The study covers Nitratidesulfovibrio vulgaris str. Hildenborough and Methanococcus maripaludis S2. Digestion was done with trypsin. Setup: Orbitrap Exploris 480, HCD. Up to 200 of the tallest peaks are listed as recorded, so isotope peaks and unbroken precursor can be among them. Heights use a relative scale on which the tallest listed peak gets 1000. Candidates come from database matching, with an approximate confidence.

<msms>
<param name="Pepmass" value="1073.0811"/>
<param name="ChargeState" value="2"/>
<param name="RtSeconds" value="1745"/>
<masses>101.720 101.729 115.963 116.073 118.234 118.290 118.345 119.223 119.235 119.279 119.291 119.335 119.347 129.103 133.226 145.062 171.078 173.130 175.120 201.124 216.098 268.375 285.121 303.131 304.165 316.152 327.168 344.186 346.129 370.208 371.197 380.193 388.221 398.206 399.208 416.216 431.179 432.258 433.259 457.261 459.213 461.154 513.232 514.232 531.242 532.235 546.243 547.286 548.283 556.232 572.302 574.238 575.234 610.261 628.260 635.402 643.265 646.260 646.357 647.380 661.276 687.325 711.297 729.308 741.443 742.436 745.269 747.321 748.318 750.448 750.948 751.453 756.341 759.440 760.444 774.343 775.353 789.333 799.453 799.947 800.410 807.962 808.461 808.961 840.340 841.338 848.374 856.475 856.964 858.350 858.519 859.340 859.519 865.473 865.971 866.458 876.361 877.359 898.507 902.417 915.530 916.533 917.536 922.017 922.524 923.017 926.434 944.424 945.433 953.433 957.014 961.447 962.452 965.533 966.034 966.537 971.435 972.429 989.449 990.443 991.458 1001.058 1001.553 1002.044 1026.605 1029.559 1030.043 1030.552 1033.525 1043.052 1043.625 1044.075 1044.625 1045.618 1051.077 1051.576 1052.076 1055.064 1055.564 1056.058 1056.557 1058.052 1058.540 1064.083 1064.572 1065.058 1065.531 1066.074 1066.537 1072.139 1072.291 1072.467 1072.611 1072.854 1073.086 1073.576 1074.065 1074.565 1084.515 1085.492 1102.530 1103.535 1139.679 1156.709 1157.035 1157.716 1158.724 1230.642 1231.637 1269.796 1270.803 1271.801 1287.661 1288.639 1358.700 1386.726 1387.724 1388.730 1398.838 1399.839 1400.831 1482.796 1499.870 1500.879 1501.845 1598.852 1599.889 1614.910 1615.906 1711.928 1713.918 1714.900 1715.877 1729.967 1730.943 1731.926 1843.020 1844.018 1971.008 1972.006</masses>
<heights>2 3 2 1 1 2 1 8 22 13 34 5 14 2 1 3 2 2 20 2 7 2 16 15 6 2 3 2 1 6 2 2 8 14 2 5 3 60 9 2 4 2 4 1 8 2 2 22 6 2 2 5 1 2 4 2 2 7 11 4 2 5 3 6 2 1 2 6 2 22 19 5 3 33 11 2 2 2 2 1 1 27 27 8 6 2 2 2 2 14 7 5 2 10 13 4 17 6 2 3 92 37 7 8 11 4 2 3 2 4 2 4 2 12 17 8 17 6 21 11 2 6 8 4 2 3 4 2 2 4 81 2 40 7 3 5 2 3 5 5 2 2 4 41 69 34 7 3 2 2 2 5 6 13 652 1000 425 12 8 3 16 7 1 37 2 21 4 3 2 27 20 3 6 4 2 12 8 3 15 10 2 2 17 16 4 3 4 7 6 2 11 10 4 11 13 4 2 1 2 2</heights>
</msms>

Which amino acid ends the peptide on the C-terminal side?
Arginine, symbol R.

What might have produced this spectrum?
SGASIDDTELIKGVLVDKER (firm)

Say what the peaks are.
  145.062 b2
  173.130 internal SI-CO
  175.120 y1
  201.124 internal SI
  216.098 b3
  285.121 b4-H2O
  303.131 b4
  304.165 y2
  316.152 internal SID
  344.186 internal TEL
  346.129 internal DTE
  388.221 a5
  398.206 b5-H2O
  399.208 b5-H2O isotope
  416.216 b5
  431.179 internal SIDD
  432.258 y3
  433.259 y3 isotope
  459.213 internal DTEL
  461.154 internal DDTE
  513.232 b6-H2O
  514.232 b6-H2O isotope
  531.242 b6
  547.286 y4
  628.260 b7-H2O
  635.402 y11²⁺
  646.357 y5
  729.308 b8-H2O
  747.321 b8
  748.318 b8 isotope
  750.448 y13²⁺
  750.948 y13²⁺ isotope
  751.453 y13²⁺ 2nd isotope
  759.440 y6
  760.444 y6 isotope
  799.453 y14-NH3²⁺
  807.962 y14²⁺
  808.461 y14²⁺ isotope
  808.961 y14²⁺ 2nd isotope
  856.475 y15-H2O²⁺
  856.964 y15-NH3²⁺
  858.350 b9-H2O
  858.519 y7
  859.519 y7 isotope
  865.473 y15²⁺
  865.971 y15²⁺ isotope
  876.361 b9
  877.359 b9 isotope
  898.507 y8-NH3
  915.530 y8
  916.533 y8 isotope
  917.536 y8 2nd isotope
  922.017 y16²⁺
  922.524 y16²⁺ isotope
  923.017 y16²⁺ 2nd isotope
  957.014 y17-NH3²⁺
  961.447 a10
  962.452 a10 isotope
  965.533 y17²⁺
  966.034 y17²⁺ isotope
  966.537 y17²⁺ 2nd isotope
  971.435 b10-H2O
  989.449 b10
  1001.058 y18²⁺
  1001.553 y18²⁺ isotope
  1026.605 y9-NH3
  1029.559 y19²⁺
  1043.625 y9
  1044.625 y9 isotope
  1064.083 p-H2O²⁺
  1064.572 p-NH3²⁺
  1073.086 p²⁺
  1084.515 b11-H2O
  1102.530 b11
  1103.535 b11 isotope
  1139.679 y10-NH3
  1156.709 y10
  1157.716 y10 isotope
  1158.724 y10 2nd isotope
  1230.642 b12
  1231.637 b12 isotope
  1269.796 y11
  1270.803 y11 isotope
  1271.801 y11 2nd isotope
  1287.661 b13
  1386.726 b14
  1387.724 b14 isotope
  1388.730 b14 2nd isotope
  1398.838 y12
  1399.839 y12 isotope
  1400.831 y12 2nd isotope
  1482.796 b15-NH3
  1499.870 y13
  1500.879 y13 isotope
  1598.852 b16
  1614.910 y14
  1615.906 y14 isotope
  1711.928 y15-H2O
  1713.918 b17
  1843.020 y16
  1844.018 y16 isotope

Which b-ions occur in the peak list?
b2, b3, b4, b5, b6, b8, b9, b10, b11, b12, b13, b14, b16 and b17.